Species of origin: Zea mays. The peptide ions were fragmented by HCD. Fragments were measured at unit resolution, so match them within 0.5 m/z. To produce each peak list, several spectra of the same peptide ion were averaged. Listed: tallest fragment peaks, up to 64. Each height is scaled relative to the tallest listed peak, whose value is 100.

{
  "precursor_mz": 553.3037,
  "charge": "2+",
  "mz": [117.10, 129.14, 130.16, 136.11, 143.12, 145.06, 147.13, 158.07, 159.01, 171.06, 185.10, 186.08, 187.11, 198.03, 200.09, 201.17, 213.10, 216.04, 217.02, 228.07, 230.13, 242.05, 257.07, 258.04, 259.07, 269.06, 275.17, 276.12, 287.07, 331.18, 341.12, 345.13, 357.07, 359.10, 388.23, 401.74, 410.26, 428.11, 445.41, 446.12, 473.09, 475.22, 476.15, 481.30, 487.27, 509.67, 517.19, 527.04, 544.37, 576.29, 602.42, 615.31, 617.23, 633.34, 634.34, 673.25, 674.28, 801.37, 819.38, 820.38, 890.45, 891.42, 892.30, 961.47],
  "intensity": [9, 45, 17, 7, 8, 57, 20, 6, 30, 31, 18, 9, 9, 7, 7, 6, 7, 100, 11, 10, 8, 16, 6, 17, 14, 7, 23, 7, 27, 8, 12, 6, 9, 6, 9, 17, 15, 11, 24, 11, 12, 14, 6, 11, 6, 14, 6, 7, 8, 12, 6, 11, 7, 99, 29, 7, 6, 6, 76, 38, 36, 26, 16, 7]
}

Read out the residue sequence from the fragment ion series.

A precursor at m/z 553.3037 with charge 2+ means a neutral mass of 1104.593 Da.

The y ions, taken from the C-terminus, build up from water plus a proton (19.018):
y1 147.13: +128.11 = K/Q
y2 275.17: +128.04 = K/Q
y3 388.23: +113.06 = L/I
y4 475.22: +86.99 = S
y5 576.29: +101.07 = T
y6 633.34: +57.05 = G
y7 819.38: +186.04 = W
y8 890.45: +71.07 = A
y9 961.47: +71.02 = A
Delta mass, final y ion to intact peptide (MH+): 144.13 = a gap, perhaps G + S

b series, read from the N-terminus, beginning at a proton (1.007):
b2 145.06: +144.05 = a gap, perhaps G + S
b3 216.04: +70.98 = A
b4 287.07: +71.03 = A
b5 473.09: +186.02 = W

These steps get as far as [gap 144.05]AAWGTSL(K/Q)(K/Q), leaving the gaps open. L stands for leucine or isoleucine, which have the same mass.

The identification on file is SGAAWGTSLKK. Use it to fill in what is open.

The gap of 144.05 is SG, calculated 144.053.
Calculated mass 1104.593 Da; observed 1104.593 Da.

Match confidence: confident
Marked peaks:
* 117.10 = a2
* 129.14 = y1-H2O
* 145.06 = b2
* 147.13 = y1
* 159.01 = imm. W
* 198.03 = b3-H2O
* 216.04 = b3
* 257.07 = y2-H2O
* 258.04 = y2-NH3
* 269.06 = b4-H2O
* 275.17 = y2
* 287.07 = b4
* 388.23 = y3
* 410.26 = y7++
* 473.09 = b5
* 475.22 = y4
* 481.30 = y9++
* 509.67 = y10++
* 544.37 = precursor-H2O++
* 576.29 = y5
* 615.31 = y6-H2O
* 633.34 = y6
* 634.34 = y6 isotope
* 801.37 = y7-H2O
* 819.38 = y7
* 820.38 = y7 isotope
* 890.45 = y8
* 891.42 = y8 isotope
* 961.47 = y9